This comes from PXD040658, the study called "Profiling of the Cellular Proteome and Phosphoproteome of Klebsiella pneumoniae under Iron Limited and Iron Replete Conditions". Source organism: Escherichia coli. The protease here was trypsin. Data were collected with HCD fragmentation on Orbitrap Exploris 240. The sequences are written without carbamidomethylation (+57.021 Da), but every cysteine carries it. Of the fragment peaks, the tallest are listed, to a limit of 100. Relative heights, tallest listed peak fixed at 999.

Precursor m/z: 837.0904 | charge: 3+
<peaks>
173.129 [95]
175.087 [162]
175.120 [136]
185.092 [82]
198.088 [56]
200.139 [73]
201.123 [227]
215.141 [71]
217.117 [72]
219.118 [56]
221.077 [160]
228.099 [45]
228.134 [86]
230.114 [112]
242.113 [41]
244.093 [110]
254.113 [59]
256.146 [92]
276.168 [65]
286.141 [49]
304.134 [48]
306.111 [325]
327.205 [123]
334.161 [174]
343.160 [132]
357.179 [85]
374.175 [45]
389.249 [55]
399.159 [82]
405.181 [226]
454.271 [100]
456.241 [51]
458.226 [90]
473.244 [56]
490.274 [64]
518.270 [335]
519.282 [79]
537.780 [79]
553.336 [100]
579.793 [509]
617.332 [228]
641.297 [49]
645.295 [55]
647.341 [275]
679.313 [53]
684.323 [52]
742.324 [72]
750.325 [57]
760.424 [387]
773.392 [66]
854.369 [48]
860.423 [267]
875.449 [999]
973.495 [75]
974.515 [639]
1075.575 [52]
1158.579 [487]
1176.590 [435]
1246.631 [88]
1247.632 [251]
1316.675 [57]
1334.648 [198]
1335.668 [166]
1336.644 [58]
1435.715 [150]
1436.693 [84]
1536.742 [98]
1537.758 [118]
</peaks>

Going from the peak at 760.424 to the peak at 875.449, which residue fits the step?
The spacing comes out at 115.025. That corresponds to aspartate (D), residue mass 115.027.

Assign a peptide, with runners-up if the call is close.
TGM(+15.99)VLVGGEITTSAW(+15.99)VDIEEITR
Confidence in the match: 90%

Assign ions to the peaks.
y(1)	175.120
internal IT	215.141
b(3)-CH4SO	242.113
internal GGE	244.093
y(2)	276.168
internal GM(+15.99)V	304.134
b(3)	306.111
internal LVGG	327.205
internal VGGE	343.160
internal GGEI	357.179
y(3)	389.249
b(4)	405.181
a(5)	490.274
b(5)	518.270
b(6)-CH4SO	553.336
y(9)-H2O 2+	579.793
b(6)	617.332
y(5)	647.341
y(6)	760.424
b(9)	860.423
y(7)	875.449
b(10)	973.495
y(8)	974.515
y(9)-H2O	1158.579
y(9)	1176.590
y(10)	1247.632
y(11)	1334.648
y(12)	1435.715
y(13)	1536.742
y(13) iso1	1537.758

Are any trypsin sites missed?
There are none.